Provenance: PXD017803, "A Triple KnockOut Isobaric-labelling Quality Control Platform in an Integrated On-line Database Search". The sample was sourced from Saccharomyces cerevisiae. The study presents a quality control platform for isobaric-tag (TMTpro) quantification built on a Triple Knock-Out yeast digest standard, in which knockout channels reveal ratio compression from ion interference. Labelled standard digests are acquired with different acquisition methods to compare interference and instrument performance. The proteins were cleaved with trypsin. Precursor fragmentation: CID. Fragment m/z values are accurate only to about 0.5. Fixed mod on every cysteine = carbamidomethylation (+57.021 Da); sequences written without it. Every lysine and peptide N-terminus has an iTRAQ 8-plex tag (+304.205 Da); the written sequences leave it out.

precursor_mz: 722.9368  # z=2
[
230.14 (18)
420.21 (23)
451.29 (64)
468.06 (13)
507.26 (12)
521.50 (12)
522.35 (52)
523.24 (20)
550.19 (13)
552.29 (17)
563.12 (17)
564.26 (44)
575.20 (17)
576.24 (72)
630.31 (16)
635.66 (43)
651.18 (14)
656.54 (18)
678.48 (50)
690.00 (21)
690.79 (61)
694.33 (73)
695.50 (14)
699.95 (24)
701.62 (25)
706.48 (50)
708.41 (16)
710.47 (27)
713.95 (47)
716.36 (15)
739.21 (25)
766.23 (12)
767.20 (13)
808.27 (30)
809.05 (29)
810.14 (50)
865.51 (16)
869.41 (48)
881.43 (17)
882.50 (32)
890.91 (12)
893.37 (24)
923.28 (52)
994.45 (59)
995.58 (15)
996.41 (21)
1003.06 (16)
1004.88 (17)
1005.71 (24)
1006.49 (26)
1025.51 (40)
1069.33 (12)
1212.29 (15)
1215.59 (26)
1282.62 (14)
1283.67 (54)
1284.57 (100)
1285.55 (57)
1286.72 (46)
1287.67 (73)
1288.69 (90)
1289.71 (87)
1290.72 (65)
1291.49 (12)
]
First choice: DGVYAIAK
Probability correct: 0.99
Precursor mass error: +3.0 ppm | Share of listed intensity explained: 27% | Cleavages seen: 5 of 7 | Protein match: Protein SOF1 (SOF1, P33750) | Residues: 68-75
Peak annotations: y1 +K = 451.29 | y2 +A = 522.35 | y4 +AI = 706.48 | y5 +Y = 869.41 | y7 +GV = 1025.51 | b1 +D = 420.21 | b3 +GV = 576.24 | b4 +Y = 739.21 | b6 +AI = 923.28 | b7 +A = 994.45 | prec-H2O²⁺ = 713.95 | y2 13C = 523.24 | b7 13C = 995.58